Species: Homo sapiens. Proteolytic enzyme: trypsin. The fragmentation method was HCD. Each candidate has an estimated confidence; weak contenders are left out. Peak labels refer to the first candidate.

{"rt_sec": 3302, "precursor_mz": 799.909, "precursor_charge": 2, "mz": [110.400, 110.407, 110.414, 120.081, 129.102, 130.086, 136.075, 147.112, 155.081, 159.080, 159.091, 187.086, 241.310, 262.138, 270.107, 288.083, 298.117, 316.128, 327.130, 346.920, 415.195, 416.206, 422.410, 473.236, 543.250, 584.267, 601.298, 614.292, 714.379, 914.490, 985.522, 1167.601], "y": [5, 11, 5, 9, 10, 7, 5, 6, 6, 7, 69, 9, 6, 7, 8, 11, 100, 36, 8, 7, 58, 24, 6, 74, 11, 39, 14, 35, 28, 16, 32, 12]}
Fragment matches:
y_1 +K: 147.112
y_2 +D: 262.138
y_4 +PG: 416.206
y_5 +G: 473.236
y_6 +Q: 601.298
y_7 +I: 714.379
y_9 +SL: 914.490
y_10 +A: 985.522
b_2 +(ac)-SW: 316.128
b_3 +V: 415.195
b_4 +Q: 543.250
b_5 +A: 614.292
y_1-H2O: 129.102
y_1-NH3: 130.086
y_6-NH3: 584.267
y_12-NH3: 1167.601
b_2-H2O: 298.117
int. GP: 155.081
int. PGD: 270.107
int. GPGD: 327.130
immonium W: 159.091
Match: (ac)-SWVQAASLIQGPGDK
P(correct): 0.99
Calculated mass: 1597.8100 Da | Cleavages seen: 11 of 14 | Protein: Protein YAE1 homolog (YAE1, Q9NRH1) | Protein's organism: Homo sapiens | Precursor neutral mass: 1597.803 Da | Residues whose order the peaks leave open: S1-W2, S7-L8, P12-G13